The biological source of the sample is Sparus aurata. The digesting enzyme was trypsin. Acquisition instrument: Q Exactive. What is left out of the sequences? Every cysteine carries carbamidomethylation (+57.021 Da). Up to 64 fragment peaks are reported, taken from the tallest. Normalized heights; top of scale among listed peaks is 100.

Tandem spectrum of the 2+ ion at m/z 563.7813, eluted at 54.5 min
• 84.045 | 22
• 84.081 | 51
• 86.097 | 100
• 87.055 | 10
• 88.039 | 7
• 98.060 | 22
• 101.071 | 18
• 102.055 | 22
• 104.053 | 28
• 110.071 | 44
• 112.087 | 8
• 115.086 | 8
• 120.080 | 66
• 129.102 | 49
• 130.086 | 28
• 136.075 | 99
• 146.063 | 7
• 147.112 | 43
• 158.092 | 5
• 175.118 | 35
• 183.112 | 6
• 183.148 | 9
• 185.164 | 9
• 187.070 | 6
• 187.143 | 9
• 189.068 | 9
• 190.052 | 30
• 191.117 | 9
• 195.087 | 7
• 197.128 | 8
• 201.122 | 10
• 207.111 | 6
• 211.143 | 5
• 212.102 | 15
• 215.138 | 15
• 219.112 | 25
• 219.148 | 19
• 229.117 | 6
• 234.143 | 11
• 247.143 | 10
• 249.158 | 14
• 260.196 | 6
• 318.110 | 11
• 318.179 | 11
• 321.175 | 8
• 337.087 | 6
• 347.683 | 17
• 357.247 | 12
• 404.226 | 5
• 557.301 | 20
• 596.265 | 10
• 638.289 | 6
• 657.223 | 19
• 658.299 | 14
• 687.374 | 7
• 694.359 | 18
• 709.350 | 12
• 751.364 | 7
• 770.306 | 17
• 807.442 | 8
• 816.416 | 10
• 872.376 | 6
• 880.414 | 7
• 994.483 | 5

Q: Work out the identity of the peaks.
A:
y1: 175.12
y5: 638.29
y7: 880.41
b2: 247.14
y1-NH3: 158.09
y6-CH4SO: 687.37
y7-CH4SO: 816.42
a2: 219.15
immonium E-H2O: 84.05
immonium L/I: 86.10
immonium N: 87.06
immonium E: 102.06
immonium M: 104.05
immonium R-NH3: 112.09
immonium F: 120.08

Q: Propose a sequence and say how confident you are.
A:
* VFELM(+15.99)TNTR | almost certain, 99%
Likely interfering peptide: FAVLHGEVPR/2 at m/z 562.81, with b2 219.11, b3 318.18, y5 557.30, y6 694.36, y7 807.44